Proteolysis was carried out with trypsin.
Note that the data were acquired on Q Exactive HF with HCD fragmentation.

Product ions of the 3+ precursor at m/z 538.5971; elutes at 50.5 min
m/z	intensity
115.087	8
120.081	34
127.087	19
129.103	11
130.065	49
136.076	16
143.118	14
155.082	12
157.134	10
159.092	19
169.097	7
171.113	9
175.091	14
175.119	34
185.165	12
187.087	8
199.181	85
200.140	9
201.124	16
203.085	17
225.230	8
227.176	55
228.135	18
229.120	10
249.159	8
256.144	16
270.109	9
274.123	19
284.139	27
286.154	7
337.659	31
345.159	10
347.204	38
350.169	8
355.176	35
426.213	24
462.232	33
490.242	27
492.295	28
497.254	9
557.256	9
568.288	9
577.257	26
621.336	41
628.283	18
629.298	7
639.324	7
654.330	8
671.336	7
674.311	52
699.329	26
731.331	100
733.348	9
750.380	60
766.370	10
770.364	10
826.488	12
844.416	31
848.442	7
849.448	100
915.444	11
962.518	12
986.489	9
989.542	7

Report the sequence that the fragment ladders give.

At charge 3+, a precursor m/z of 538.5971 gives a neutral mass of 1612.769 Da.

Stepping through the y ions from the C-terminus, beginning from water plus a proton (19.018):
y1 175.119: +156.101 = R
y3 347.204: +172.085 = a gap that may be A + T (this step gives no order)
y4 462.232: +115.028 = D
y5 577.257: +115.025 = D
y6 674.311: +97.054 = P
y7 731.331: +57.020 = G
y8 844.416: +113.085 = L/I
y9 915.444: +71.028 = A
y10 986.489: +71.045 = A
MH+ exceeds the last y ion by 627.29, corresponding to unidentified residues

Reading from the N-terminal end, the b series starts at a proton (1.007):
b2 203.085: +202.078 = a gap that may be A + M, or D + S, or T + T (this step gives no order)
b3 274.123: +71.038 = A
b4 345.159: +71.036 = A
b? 699.329: +354.170 = unidentified residues
b? 770.364: +71.035 = A

Between the cleavages of b 345.159 and y 986.489, by the precursor mass: 283.14 = a gap that may be P + W (this step gives no order)

Putting the steps together: {202.078}AA{283.14}AALGPDD{172.085}R. This is not a full sequence. Mass does not tell L from I, so L stands for either.

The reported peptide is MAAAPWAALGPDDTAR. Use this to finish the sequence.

MA weighs 202.078, for the gap of 202.078.
PW weighs 283.132, for the gap of 283.14.
TA weighs 172.085, for the gap of 172.085.
Total: 1612.767 Da calculated, 1612.769 Da from the precursor.

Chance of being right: 0.99
Annotated peaks: 731.331: y7; 674.311: y6; 347.204: y3; 355.176: APW internal; 175.119: y1; 462.232: y4; 337.659: y6²⁺; 844.416: y8; 577.257: y5; 699.329: b7; 426.213: AAPW internal; 274.123: b3; 159.092: immonium W; 203.085: b2; 175.091: a2; 915.444: y9; 770.364: b8; 345.159: b4; 986.489: y10; 270.109: GPD internal; 671.336: a7